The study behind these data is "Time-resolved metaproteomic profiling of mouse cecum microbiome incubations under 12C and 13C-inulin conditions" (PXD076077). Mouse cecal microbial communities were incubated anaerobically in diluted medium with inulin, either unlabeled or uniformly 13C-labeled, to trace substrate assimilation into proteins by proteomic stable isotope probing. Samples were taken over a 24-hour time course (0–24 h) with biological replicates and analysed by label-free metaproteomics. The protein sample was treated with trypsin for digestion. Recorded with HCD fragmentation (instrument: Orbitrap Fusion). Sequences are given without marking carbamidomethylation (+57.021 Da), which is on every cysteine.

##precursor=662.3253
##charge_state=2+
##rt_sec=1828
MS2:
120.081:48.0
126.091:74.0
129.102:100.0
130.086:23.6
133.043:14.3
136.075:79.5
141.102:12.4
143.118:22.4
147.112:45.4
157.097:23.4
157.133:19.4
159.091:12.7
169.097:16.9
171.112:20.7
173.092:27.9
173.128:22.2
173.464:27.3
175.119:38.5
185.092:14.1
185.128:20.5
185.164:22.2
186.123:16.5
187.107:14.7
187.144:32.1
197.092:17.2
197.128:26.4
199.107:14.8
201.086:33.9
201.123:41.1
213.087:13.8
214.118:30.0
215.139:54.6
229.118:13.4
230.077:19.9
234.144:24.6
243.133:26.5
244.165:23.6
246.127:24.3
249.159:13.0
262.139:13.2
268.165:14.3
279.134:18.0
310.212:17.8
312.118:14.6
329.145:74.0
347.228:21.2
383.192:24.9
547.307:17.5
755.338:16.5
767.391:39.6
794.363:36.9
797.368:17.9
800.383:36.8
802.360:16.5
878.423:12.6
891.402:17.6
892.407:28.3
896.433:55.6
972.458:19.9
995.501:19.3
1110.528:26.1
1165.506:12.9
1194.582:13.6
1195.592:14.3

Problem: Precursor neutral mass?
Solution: Mass (neutral) 1322.636 Da, computed as (m/z − 1.00728) × 2.

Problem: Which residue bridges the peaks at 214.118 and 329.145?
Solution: A gap of 115.027 fits aspartate (D), residue mass 115.027.

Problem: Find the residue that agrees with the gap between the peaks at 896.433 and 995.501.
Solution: The match is valine (V): gap 99.068, residue mass 99.068.

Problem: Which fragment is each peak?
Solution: y1-H2O+ 129.102; y1-NH3+ 130.086; imm Y 136.075; y1+ 147.112; a2+ 186.123; b2-NH3+ 197.092; b2+ 214.118; y2+ 234.144; b3-NH3+ 312.118; b3+ 329.145; y3+ 347.228; y5+ 547.307; y7+ 767.391; y8-H2O+ 878.423; y8+ 896.433; y9+ 995.501; y10+ 1110.528

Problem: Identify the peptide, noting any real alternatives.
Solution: VNDVEGYAELSK (0.99)

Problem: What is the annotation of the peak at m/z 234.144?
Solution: m/z: 234.144 | Ion: y2+ | Description: the last 2 residues (SK), charge 1+

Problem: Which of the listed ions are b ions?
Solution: b2 and b3.